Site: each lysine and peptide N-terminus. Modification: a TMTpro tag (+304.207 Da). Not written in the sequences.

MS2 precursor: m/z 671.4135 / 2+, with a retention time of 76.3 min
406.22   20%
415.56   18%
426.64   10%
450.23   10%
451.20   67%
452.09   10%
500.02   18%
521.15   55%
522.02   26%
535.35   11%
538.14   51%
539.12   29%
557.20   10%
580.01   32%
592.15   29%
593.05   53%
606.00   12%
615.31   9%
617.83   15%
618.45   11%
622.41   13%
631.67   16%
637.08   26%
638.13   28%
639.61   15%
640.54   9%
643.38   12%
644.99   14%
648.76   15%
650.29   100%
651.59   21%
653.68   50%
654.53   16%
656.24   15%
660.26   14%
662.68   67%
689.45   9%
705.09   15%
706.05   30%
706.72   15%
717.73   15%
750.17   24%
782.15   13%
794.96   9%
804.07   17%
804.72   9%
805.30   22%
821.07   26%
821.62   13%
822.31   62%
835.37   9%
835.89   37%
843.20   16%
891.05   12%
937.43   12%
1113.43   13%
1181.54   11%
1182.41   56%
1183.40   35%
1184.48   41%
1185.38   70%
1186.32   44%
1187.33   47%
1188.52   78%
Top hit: TDALVSK (very high)
Modified residues: only the fixed ones
Calculated monoisotopic mass: 1340.8161 Da
Precursor error: -2.7 ppm
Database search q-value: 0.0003
Residues the ladder does not order: none
Ions assigned:
m/z 406.22: b1
m/z 451.20: y1
m/z 452.09: y1 iso1
m/z 521.15: b2
m/z 522.02: b2 iso1
m/z 538.14: y2
m/z 592.15: b3
m/z 637.08: y3
m/z 705.09: b4
m/z 750.17: y4

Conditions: The sample comes from Bacillus phage SPO1. Sample conditions: material: phage-infected cell lysate; extract: soluble protein after heat treatment (PISA); multiplexed conditions: buffer control, 3′3′-cGAMP 200 µM, 3′3′-cGG 200 µM; heat gradient 48–58 °C. Protease: trypsin. Precursors were fragmented using CID; instrument: Orbitrap Eclipse. Fragment masses are of low resolution, good to about 0.5 m/z.